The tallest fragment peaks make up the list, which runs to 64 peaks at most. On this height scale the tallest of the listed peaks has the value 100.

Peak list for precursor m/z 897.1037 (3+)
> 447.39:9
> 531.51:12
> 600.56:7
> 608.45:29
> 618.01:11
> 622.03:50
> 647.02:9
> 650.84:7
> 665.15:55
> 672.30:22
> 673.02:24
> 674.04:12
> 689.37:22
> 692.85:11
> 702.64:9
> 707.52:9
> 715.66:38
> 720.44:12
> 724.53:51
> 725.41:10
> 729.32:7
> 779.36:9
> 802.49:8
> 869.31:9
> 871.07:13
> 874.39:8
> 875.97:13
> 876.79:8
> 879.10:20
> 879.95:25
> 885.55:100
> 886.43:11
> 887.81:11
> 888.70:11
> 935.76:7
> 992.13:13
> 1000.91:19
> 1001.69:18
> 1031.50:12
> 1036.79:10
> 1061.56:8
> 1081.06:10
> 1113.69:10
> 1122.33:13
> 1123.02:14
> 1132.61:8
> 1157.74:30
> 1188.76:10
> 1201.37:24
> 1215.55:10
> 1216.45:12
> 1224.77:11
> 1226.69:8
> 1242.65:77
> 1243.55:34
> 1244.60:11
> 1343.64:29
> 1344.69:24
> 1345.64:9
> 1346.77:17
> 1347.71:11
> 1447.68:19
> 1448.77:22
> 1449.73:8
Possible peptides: {"HSTQPFSYLATLTPNDNINQASNR": "almost certain, 99%"}
PTMs: none; Chemical formula: C115H177N35O40; Theoretical neutral mass: 2688.2892 Da; Mass error: +0.0 ppm; Intensity explained: 55%; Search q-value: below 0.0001
Peak assignments: 447.39 y4+, 531.51 b9++, 622.03 y11++, 665.15 b12-H2O++, 672.30 y6-NH3+ or y12++, 689.37 y6+, 715.66 b13-H2O++, 724.53 b13++, 729.32 y13++, 779.36 y14++, 802.49 y7+, 935.76 b17-H2O++, 992.13 b18-H2O++, 1000.91 b18++, 1031.50 y9+, 1061.56 b9+, 1122.33 b20++, 1132.61 b10+, 1157.74 b21++, 1201.37 b22++, 1215.55 b11-H2O+, 1242.65 y11+, 1243.55 y11+ M+1, 1343.64 y12+, 1344.69 y12+ M+1, 1346.77 b12+, 1347.71 b12+ M+1, 1447.68 b13+

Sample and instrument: The study's record names Bathymodiolus thermophilus and Bathymodiolus azoricus. Conditions of this sample: material: gill tissue. Peptides were generated by digestion with trypsin. Fragment m/z values are accurate only to about 0.5.